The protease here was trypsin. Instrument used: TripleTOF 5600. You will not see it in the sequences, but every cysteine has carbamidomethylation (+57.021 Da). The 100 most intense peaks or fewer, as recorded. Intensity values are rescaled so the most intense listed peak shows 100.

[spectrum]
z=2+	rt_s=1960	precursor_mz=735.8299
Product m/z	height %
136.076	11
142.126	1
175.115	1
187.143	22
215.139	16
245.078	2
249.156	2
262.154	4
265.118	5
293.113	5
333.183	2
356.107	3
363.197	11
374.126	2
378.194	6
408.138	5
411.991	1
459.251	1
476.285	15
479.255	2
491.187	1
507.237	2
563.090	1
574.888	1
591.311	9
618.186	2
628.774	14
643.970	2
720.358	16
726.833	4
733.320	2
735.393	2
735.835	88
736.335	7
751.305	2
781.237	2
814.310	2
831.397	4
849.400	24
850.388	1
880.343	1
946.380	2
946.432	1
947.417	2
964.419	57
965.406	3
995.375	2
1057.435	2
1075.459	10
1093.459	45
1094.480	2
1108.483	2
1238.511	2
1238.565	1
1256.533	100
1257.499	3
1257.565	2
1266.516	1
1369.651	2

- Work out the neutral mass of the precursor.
  It comes to 1469.645 Da, via (m/z − 1.00728) × 2.

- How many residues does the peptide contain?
  12 residues long.

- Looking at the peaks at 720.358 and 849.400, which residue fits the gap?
  Observed difference: 129.042. Matching residue: glutamate (E). Residue mass: 129.043.

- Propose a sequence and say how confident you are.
  TLYEDEEDLTSR
P(correct): 99%
Other candidates: none found

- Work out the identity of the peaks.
  136.08,Y immonium
187.14,a2
215.14,b2
245.08,ED internal
262.15,y2
265.12,YE-CO internal
293.11,YE internal
363.20,y3
408.14,YED internal
459.25,y4-NH3
476.29,y4
507.24,b4
591.31,y5
628.77,y10 2+
720.36,y6
726.83,precursor-H2O 2+
735.84,precursor 2+
736.34,precursor 2+ M+1
751.31,b6
831.40,y7-H2O
849.40,y7
880.34,b7
964.42,y8
995.38,b8
1075.46,y9-H2O
1093.46,y9
1108.48,b9
1238.51,y10-H2O
1256.53,y10

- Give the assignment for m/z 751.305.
  The peak at m/z 751.305 comes from b6, that is, the first 6 residues (TLYEDE), charge 1+.

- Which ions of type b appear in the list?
  b2, b4, b6, b7, b8 and b9.